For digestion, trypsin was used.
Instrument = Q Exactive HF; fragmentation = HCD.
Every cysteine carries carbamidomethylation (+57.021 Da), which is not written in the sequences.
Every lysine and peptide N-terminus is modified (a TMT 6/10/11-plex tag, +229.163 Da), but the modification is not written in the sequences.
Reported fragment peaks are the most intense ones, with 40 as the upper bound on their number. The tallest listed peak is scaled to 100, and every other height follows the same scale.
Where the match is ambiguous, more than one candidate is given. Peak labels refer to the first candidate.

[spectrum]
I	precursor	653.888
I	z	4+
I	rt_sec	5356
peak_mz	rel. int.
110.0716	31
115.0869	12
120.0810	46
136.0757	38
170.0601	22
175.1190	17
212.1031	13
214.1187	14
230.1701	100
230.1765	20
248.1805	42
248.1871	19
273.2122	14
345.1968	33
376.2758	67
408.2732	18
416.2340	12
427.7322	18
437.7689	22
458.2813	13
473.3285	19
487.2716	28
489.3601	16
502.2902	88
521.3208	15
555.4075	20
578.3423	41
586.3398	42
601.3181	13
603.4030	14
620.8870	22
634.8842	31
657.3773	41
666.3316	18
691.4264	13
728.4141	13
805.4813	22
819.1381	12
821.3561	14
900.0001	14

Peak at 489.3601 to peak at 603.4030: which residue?
The step is 114.0429; asparagine (N) has residue mass 114.0429 and matches it.

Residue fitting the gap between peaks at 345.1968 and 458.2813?
Between the peaks lies a gap of 113.0845, matching leucine or isoleucine (L/I), for which the residue mass is 113.0841.

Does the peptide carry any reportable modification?
No reportable modification.

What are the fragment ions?
230.1701 intact tag
502.2902 y6^2+
376.2758 y1
578.3423 b6^2+
345.1968 b1
634.8842 b7^2+
805.4813 b10^2+
437.7689 y5^2+
408.2732 b3^2+
489.3601 y2
521.3208 b5^2+
603.4030 y3
458.2813 b2
691.4264 b8^2+

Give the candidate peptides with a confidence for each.
DIKPENLLLDERDNLK
Est. probability: 99%

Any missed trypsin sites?
Cleavage was missed after R12, for a total of 1.

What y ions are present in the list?
y1, y2, y3, y5 and y6.

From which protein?
Serine/threonine-protein kinase Chk1 (CHEK1, O14757), residues 130 to 145.

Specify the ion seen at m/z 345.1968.
You are looking at b1 at m/z 345.1968, which corresponds to the first residue (D), charge 1+.